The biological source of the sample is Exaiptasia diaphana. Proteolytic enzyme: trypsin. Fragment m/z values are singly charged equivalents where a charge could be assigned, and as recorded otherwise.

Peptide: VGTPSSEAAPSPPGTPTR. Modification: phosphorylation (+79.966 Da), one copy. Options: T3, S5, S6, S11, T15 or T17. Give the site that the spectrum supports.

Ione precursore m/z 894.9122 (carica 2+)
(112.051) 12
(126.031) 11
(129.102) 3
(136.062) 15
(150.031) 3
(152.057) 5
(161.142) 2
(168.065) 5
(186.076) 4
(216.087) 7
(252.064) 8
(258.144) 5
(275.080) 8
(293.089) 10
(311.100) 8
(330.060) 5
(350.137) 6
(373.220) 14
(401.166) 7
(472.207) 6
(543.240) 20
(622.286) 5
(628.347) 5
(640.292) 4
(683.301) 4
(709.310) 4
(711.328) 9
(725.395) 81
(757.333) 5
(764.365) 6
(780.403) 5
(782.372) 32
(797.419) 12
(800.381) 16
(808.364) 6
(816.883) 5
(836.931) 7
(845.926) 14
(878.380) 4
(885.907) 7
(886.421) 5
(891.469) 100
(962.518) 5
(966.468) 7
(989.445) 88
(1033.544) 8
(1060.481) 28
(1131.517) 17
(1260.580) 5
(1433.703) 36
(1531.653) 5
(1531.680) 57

A fit to y6 at 628.347 and y7 at 725.395 is obtained with S11 and not with T15. Ion(s) y9 at 989.445, y10 at 1060.481 and y11 at 1131.517: match for S11, no match for S6. Ion evidence (y9 at 989.445, y10 at 1060.481 and y11 at 1131.517) fits S11, not S5. S11 is the modified position, so the peptide reads VGTPSSEAAPS[Phospho]PPGTPTR.

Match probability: 0.99
Ions assigned: 129.102 -> a2; 258.144 -> b3; 373.220 -> y3; 401.166 -> int PSSE; 472.207 -> int PSSEA; 543.240 -> int PSSEAA; 628.347 -> y6; 640.292 -> b7-18; 709.310 -> y14-17^2+; 711.328 -> b8-18; 725.395 -> y7; 757.333 -> y15-18^2+; 782.372 -> b9-18; 800.381 -> b9; 808.364 -> y16-17^2+; 845.926 -> precursor-98^2+; 885.907 -> precursor-18^2+; 891.469 -> y9-98; 962.518 -> y10-98; 966.468 -> b11-98; 989.445 -> y9; 1033.544 -> y11-98; 1060.481 -> y10; 1131.517 -> y11; 1260.580 -> y12; 1433.703 -> y15-98; 1531.680 -> y15